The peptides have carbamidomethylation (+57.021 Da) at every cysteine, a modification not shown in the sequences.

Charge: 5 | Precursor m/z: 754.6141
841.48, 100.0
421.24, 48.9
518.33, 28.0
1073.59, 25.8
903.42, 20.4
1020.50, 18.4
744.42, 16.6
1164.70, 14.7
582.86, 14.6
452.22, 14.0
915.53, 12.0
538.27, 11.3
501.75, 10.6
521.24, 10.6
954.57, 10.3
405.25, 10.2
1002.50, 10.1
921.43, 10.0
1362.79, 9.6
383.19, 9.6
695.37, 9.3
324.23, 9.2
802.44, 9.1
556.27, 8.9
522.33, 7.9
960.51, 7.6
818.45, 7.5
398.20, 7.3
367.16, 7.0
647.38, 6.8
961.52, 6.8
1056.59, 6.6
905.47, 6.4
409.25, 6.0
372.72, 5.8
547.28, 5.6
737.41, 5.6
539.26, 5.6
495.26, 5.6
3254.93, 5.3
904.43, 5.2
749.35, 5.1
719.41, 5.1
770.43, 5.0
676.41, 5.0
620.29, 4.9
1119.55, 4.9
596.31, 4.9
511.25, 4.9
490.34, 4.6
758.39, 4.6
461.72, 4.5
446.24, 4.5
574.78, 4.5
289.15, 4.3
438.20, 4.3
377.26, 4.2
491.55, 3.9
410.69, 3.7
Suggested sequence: ASPATQPPPLLPPSTPGPDATVVGSAPTPLLPPSATAAVK (0.60); another sequence or form (0.40)
Neutral mass: 3768.034 Da
Annotated peaks:
841.48 y9
421.24 y9++
518.33 int(PPPLL)
1073.59 b11
744.42 y8
1164.70 y12
582.86 y12++
538.27 b6-H2O
954.57 y10
405.25 int(PPPL)
1362.79 y14
383.19 int(PPST)
324.23 int(PLL)
556.27 b6
522.33 int(PTPLL)
960.51 b10
398.20 int(PATQ)
367.16 int(PGPD)
647.38 y7
1056.59 b11-NH3
409.25 int(PTPL)
372.72 y8++
495.26 int(PATQP)
438.20 int(PGPDA)

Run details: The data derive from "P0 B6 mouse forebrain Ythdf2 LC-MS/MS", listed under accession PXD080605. Taxon: Mus musculus. Experimental condition: strain: C57BL/6; material: forebrain; time: postnatal day 0; genotype: Mettl14 conditional knockout (Nestin-Cre); treatment: Ythdf2 antibody pull-down; extract: co-immunoprecipitation, in-gel digest. Digest: trypsin. The measurements used Q Exactive Plus as the mass spectrometer and HCD for fragmentation.